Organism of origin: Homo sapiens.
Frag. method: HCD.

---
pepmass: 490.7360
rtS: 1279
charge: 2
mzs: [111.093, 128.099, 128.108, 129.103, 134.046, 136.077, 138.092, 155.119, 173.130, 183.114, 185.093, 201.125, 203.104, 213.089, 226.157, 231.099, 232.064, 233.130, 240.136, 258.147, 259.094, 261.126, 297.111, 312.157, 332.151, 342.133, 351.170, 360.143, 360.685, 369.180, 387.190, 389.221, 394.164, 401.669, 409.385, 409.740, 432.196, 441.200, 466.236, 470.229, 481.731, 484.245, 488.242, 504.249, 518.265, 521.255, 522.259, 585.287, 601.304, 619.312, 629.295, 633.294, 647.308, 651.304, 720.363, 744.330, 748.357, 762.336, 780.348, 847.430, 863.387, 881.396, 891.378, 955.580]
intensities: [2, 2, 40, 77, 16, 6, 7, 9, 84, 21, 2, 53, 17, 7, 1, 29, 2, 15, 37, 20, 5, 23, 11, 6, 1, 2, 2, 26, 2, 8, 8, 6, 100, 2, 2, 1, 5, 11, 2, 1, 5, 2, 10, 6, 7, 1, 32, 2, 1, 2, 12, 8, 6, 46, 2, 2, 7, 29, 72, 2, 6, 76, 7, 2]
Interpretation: VTEEKPYD (near certain, 99%)
Mods: none
Chemical formula: C43H65N9O17
Calculated mass: 979.4498 Da
Precursor error: +7.7 ppm
Explained intensity: 81%
Backbone bonds with an ion: 7 of 7
Protein: Pseudouridylate synthase TRUB1 (TRUB1, Q8WWH5)
Location: 168-175
Organism: Homo sapiens
Observed mass: 979.457 Da
Order not shown by the fragments: none
Peak identities: 134.046: y1, 136.077: Y immonium, 173.130: a2, 183.114: b2-H2O, 201.125: b2, 203.104: internal TE-CO, 213.089: internal TE-H2O, 226.157: internal KP, 231.099: internal TE, 233.130: internal PY-CO, 240.136: internal EK-H2O, 258.147: internal EK, 259.094: internal EE, 261.126: internal PY, 297.111: y2, 312.157: b3-H2O, 342.133: internal TEE-H2O, 360.143: internal TEE, 369.180: internal EEK-H2O, 387.190: internal EEK, 389.221: internal KPY, 394.164: y3, 432.196: y7-H2O++, 441.200: y7++, 481.731: p-H2O++, 484.245: internal EEKP, 488.242: internal TEEK, 504.249: y4-H2O, 518.265: internal EKPY, 522.259: y4, 633.294: y5-H2O, 651.304: y5, 762.336: y6-H2O, 780.348: y6, 847.430: b7, 863.387: y7-H2O, 881.396: y7